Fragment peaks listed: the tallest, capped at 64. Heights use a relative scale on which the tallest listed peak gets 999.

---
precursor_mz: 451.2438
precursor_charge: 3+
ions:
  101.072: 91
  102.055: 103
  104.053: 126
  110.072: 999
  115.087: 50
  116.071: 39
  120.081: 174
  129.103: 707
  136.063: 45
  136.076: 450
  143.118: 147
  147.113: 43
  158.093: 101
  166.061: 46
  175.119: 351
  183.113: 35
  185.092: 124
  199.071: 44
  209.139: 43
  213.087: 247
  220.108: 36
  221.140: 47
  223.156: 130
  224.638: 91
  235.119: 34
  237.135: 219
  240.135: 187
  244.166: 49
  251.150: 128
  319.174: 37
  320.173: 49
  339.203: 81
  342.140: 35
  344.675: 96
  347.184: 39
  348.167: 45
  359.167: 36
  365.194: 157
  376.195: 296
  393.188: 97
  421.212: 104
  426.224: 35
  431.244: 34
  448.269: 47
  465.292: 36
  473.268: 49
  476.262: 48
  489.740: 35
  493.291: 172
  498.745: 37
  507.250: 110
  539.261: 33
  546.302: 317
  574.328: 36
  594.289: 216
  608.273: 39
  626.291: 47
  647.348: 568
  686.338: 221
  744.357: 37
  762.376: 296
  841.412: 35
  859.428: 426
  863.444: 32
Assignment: KQVHPDTGISNR
Conf.: 0.99
Backbone bonds with an ion: 8 of 11
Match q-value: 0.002
Specificity: one end was not made by the enzyme
Order not shown by the fragments: K1-V3, S10-N11
Matched peaks: 101.072 -> immonium Q; 110.072 -> immonium H; 120.081 -> b2-H2O++; 158.093 -> y1-NH3; 175.119 -> y1; 185.092 -> internal PD-CO; 209.139 -> internal VH-CO; 213.087 -> internal PD; 235.119 -> internal HP; 237.135 -> internal VH; 240.135 -> b2-NH3; 339.203 -> b3-NH3; 344.675 -> b6-NH3++; 359.167 -> y3-NH3; 365.194 -> internal QVH; 376.195 -> y3; 421.212 -> y8-H2O++; 465.292 -> a4; 476.262 -> b4-NH3; 489.740 -> y9-H2O++; 493.291 -> b4; 498.745 -> y9++; 546.302 -> y5; 647.348 -> y6; 744.357 -> y7-H2O; 762.376 -> y7; 841.412 -> y8-H2O; 859.428 -> y8; 863.444 -> b8

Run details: Species of origin: Neurospora crassa. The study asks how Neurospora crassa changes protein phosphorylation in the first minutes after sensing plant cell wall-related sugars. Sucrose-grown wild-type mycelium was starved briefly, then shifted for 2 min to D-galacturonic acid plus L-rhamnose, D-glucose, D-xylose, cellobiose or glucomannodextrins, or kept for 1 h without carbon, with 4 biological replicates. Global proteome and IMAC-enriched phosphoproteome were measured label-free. Proteins were subjected to digestion with trypsin. MS instrument: Q Exactive.